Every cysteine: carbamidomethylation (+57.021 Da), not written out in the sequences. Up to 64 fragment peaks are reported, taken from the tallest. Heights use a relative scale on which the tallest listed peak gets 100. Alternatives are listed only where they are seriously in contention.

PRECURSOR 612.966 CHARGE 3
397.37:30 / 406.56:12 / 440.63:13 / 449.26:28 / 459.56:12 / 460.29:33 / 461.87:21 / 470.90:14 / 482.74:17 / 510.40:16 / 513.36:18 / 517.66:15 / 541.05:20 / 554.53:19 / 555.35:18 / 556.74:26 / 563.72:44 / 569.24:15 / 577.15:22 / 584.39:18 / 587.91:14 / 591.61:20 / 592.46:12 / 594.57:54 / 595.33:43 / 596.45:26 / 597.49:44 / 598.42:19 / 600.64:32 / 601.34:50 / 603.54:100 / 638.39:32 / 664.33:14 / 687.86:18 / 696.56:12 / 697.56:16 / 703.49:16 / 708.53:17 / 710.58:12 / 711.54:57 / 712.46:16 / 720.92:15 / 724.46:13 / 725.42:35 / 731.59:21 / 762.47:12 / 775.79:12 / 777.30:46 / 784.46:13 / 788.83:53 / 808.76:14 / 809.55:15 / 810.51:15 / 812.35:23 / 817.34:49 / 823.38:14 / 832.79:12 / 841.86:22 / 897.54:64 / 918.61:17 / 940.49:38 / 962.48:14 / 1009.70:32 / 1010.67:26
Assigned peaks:
397.37 → y3
449.26 → y7^2
470.90 → b8^2
510.40 → y4
513.36 → y8^2
563.72 → b9^2
597.49 → y5
598.42 → y5 isotope
664.33 → b11^2
711.54 → y6
712.46 → y6 isotope
720.92 → b12^2
725.42 → b6
777.30 → b13^2
812.35 → b7
897.54 → y7
940.49 → b8
Leading candidate: R[+10.0083]ANEDESQWNSLLEK[+8.0142]
Posterior probability: 0.99
PTMs: a heavy SILAC label on R1 and a heavy SILAC label on K15 | Formula: C64[13C]12H119N17[15N]6O29 | Calculated monoisotopic mass: 1835.8769 Da | Bonds covered: 8 of 14 | Neutral mass: 1835.876 Da | Stretches of unproven order: R1-E6, E14-K15

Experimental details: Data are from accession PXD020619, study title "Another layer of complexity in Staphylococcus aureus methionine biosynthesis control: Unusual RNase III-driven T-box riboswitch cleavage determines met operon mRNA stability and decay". Sample: Staphylococcus aureus subsp. aureus str. Newman. Proteins were subjected to digestion with trypsin. Fragmentation: CID. Fragment tolerance: 0.5 m/z.